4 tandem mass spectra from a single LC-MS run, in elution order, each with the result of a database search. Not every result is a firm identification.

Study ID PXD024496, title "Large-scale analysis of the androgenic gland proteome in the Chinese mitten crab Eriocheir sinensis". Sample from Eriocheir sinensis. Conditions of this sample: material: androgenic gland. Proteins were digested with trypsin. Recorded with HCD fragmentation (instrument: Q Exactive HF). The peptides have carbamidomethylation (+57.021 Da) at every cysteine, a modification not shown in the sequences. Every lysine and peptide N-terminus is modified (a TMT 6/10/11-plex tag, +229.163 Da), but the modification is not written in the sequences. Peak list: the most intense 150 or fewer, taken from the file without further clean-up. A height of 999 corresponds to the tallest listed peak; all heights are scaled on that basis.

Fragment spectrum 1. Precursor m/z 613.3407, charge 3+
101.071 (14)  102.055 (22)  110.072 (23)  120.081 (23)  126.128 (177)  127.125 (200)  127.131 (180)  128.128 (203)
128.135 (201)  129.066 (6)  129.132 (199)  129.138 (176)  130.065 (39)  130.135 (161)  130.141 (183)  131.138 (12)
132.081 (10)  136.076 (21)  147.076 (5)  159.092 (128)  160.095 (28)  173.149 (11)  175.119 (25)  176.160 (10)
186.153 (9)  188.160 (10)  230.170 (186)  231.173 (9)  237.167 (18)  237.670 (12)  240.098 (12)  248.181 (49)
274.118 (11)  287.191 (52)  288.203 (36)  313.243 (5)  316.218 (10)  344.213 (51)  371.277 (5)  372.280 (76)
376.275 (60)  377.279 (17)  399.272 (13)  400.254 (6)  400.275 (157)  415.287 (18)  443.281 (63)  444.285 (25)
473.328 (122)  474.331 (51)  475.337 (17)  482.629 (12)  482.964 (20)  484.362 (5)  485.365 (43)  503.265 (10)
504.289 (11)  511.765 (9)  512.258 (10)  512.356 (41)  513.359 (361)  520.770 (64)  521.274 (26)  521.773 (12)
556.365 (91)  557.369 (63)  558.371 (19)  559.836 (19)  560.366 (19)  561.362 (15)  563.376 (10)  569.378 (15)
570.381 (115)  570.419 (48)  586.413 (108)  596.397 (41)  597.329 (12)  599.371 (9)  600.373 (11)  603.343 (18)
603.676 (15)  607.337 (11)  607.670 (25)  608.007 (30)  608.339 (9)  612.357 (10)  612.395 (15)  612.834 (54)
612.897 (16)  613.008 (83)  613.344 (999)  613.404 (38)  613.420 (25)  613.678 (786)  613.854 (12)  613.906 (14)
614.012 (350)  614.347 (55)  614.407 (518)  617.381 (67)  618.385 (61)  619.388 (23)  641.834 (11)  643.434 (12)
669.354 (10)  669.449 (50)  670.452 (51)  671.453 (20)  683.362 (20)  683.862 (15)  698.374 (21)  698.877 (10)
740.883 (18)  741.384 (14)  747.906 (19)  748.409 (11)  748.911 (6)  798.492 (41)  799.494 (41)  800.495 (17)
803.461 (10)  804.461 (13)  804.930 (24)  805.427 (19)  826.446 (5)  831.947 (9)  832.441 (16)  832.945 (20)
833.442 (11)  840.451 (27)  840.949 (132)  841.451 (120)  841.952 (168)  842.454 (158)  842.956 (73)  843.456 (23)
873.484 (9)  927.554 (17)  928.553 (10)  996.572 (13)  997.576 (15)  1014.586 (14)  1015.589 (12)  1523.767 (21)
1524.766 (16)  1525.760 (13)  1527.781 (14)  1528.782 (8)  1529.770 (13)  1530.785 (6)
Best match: unidentified
Measured neutral mass: 1837.000 Da

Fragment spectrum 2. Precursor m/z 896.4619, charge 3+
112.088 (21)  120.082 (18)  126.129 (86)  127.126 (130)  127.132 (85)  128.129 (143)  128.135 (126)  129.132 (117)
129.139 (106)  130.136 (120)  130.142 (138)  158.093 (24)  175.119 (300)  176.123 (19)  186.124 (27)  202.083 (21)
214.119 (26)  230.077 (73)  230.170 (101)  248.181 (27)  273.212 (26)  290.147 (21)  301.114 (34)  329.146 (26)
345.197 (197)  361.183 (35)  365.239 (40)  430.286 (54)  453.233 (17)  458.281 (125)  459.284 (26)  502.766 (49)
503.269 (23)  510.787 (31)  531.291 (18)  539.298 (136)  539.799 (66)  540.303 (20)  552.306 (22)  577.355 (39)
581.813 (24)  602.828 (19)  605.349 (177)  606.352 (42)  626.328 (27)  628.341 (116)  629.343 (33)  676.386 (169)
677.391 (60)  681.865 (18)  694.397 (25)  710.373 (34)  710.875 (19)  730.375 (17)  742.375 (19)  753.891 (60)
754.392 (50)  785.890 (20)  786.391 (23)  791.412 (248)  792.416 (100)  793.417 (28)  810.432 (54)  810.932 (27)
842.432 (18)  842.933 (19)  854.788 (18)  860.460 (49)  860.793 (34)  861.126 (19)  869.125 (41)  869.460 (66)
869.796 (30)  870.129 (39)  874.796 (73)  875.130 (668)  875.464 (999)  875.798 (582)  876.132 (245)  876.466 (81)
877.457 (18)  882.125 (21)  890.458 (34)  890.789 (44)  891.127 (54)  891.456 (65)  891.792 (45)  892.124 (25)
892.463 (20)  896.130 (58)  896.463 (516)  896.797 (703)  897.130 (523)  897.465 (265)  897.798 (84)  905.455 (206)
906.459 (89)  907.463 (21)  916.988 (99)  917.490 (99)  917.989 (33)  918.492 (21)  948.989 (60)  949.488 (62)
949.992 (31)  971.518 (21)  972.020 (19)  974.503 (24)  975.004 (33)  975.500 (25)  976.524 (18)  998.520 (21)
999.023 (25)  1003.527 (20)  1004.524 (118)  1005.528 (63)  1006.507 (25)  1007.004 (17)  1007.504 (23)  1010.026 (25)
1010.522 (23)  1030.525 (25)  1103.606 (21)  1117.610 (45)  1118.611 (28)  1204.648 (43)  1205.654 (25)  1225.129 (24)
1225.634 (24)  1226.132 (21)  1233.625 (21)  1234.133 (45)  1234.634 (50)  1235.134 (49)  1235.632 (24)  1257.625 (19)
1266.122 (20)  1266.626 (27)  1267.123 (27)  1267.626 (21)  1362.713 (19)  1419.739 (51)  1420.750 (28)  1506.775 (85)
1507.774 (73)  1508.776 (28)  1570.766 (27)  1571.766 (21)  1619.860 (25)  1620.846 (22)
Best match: no peptide assigned
Measured neutral mass: 2686.364 Da

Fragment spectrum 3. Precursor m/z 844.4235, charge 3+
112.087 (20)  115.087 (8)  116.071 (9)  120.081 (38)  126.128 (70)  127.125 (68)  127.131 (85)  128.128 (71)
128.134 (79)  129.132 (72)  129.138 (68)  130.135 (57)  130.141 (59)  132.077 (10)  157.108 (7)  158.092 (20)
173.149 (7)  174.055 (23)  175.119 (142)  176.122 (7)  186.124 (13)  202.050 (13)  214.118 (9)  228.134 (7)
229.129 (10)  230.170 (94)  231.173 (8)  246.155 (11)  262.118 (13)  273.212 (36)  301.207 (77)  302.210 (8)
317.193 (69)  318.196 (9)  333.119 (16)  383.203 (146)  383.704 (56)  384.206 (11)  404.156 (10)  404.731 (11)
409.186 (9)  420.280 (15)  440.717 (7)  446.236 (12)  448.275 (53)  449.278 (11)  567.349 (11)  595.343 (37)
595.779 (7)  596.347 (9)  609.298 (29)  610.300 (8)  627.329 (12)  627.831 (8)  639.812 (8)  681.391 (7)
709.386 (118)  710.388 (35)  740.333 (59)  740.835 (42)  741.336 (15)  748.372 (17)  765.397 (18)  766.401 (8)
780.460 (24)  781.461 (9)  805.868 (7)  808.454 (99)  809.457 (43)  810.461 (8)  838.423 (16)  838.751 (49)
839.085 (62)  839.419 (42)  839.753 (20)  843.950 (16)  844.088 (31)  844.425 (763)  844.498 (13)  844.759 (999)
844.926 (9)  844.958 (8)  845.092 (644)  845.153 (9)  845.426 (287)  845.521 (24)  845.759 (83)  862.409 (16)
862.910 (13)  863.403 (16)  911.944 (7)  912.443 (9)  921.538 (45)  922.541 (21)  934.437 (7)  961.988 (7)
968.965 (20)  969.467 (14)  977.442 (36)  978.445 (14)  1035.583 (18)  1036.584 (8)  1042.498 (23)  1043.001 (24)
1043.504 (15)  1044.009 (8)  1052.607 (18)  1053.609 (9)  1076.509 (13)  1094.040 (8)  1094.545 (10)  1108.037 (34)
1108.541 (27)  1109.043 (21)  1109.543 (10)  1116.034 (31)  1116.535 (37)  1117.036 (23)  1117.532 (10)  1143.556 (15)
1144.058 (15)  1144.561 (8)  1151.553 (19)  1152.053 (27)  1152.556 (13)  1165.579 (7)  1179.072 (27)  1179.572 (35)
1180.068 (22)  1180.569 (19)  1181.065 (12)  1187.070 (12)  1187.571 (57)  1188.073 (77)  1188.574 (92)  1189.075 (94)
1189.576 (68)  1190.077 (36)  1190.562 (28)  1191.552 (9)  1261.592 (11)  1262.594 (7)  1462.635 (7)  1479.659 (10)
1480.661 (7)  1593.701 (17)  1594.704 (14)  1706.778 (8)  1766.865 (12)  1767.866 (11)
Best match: AFFNVINW(+31.99)ANVNDRYEAAR
Confidence: highly likely
PTMs: dioxidation on W8 | Mass error: -2.7 ppm | Matched intensity: 87% | Protein match: superoxide dismutase (MnSOD, I6LKW8) | Protein positions: 263-281 | Measured neutral mass: 2530.249 Da
Ion assignments: Imm-R-17 = 112.09, Imm-F = 120.08, reporter ion = 126.13, reporter ion = 127.13, reporter ion = 127.13, reporter ion = 128.13, reporter ion = 128.13, reporter ion = 129.13, reporter ion = 129.14, reporter ion = 130.14, reporter ion = 130.14, y1-18 = 157.11, y1-17 = 158.09, y1 = 175.12, y1 isotope = 176.12, internal-NV-28 = 186.12, internal-NV = 214.12, internal-IN = 228.13, y2-17 = 229.13, tag ion = 230.17, tag ion isotope = 231.17, y2 = 246.16, internal-FN = 262.12, a1 = 273.21, b1 = 301.21, b1 isotope = 302.21, y3 = 317.19, y3 isotope = 318.20, internal-NW(+31.99) = 333.12, y6^2 = 383.20, y6^2 isotope = 383.70, y6^2 2nd isotope = 384.21, internal-NW(+31.99)A = 404.16, internal-FFN = 409.19, a2 = 420.28, y7^2 = 440.72, y4 = 446.24, b2 = 448.28, b2 isotope = 449.28, a3 = 567.35, b3 = 595.34, y10-17^2 = 595.78, b3 isotope = 596.35, y5 = 609.30, y5 isotope = 610.30, y11^2 = 639.81, a4 = 681.39, b4 = 709.39, b4 isotope = 710.39, y12-17^2 = 740.33, y12-17^2 isotope = 740.84, y12-17^2 2nd isotope = 741.34, y6-17 = 748.37, y6 = 765.40, y6 isotope = 766.40, a5 = 780.46, a5 isotope = 781.46, y13^2 = 805.87, b5 = 808.45, b5 isotope = 809.46, b5 2nd isotope = 810.46, p-18^3 = 838.42, p-17^3 = 838.75, p-17^3 isotope = 839.09, p-17^3 2nd isotope = 839.42, p-17^3 3rd isotope = 839.75, p^3 = 844.43, p^3 isotope = 844.76, p^3 2nd isotope = 845.09, p^3 3rd isotope = 845.43, y14^2 = 862.41, y14^2 isotope = 862.91, y15^2 = 911.94, y15^2 isotope = 912.44, b6 = 921.54, b6 isotope = 922.54, b14^2 = 961.99, y16^2 = 968.97, y16^2 isotope = 969.47, y8-17 = 977.44, y8-17 isotope = 978.45, b7 = 1035.58, b7 isotope = 1036.58, y17^2 = 1042.50, y17^2 isotope = 1043.00, y17^2 2nd isotope = 1043.50, y17^2 3rd isotope = 1044.01, y9-17 = 1076.51, b16^2 = 1108.04, b16^2 isotope = 1108.54, b16^2 2nd isotope = 1109.04, b16^2 3rd isotope = 1109.54, y18^2 = 1116.03, y18^2 isotope = 1116.54, y18^2 2nd isotope = 1117.04, y18^2 3rd isotope = 1117.53, b17^2 = 1143.56, b17^2 isotope = 1144.06, b17^2 2nd isotope = 1144.56, b18^2 = 1179.07, b18^2 isotope = 1179.57, b18^2 2nd isotope = 1180.07, b18^2 3rd isotope = 1180.57, y10-17 = 1190.56, y11-17 = 1261.59, y11-17 isotope = 1262.59, y12-17 = 1479.66, y12-17 isotope = 1480.66, y13-17 = 1593.70, y13-17 isotope = 1594.70, y14-17 = 1706.78, b13 = 1766.87, b13 isotope = 1767.87

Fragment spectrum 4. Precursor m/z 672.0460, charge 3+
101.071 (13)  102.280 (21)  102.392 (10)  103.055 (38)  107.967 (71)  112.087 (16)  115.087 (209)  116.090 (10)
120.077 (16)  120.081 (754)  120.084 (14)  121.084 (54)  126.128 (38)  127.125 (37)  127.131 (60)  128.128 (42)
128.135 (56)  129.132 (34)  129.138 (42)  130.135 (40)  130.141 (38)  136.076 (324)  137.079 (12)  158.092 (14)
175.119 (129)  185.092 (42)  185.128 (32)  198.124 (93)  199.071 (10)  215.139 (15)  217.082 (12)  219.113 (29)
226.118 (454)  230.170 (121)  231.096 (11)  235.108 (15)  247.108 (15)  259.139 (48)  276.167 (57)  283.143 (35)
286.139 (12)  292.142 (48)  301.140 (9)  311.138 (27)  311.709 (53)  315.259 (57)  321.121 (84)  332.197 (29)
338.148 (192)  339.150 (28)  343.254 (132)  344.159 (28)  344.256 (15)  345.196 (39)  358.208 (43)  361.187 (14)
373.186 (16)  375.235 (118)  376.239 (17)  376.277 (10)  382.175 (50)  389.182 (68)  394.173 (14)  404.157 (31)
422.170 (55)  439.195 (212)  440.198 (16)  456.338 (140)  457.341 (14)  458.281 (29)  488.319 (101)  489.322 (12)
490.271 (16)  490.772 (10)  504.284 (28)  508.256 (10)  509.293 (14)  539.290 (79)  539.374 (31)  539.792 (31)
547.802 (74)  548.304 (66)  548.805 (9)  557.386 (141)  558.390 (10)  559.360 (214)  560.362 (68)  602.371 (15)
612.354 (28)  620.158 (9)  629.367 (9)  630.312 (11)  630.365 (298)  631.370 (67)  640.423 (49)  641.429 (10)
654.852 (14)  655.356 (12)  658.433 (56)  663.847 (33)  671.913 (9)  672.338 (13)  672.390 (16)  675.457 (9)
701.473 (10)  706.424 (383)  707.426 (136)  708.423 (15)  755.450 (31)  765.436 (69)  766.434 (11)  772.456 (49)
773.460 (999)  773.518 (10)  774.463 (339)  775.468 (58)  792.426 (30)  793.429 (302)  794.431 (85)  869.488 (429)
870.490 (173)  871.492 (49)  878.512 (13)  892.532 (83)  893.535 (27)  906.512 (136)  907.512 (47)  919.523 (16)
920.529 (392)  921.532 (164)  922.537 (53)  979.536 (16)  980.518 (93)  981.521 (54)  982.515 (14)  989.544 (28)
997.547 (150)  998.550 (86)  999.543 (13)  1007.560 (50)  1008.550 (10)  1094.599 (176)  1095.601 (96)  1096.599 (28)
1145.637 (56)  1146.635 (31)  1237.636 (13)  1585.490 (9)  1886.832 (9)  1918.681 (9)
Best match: DLTAYLTKIMTER via the M+1 peak
Confidence: about even
Measured neutral mass: 2013.116 Da (M+1 peak)
Ion assignments: Imm-R-17 = 112.09, reporter ion = 126.13, reporter ion = 127.13, reporter ion = 127.13, reporter ion = 128.13, reporter ion = 128.14, reporter ion = 129.13, reporter ion = 129.14, reporter ion = 130.14, reporter ion = 130.14, Imm-Y = 136.08, Imm-Y isotope = 137.08, y1-17 = 158.09, y1 = 175.12, tag ion = 230.17, b1 = 345.20, b2 = 458.28, a4 = 602.37, b4-18 = 612.35, b4 = 630.37, b4 isotope = 631.37, a5 = 765.44, a5 isotope = 766.43, b5 = 793.43, b5 isotope = 794.43, a6 = 878.51, b6 = 906.51, b6 isotope = 907.51, b7-18 = 989.54, b7 = 1007.56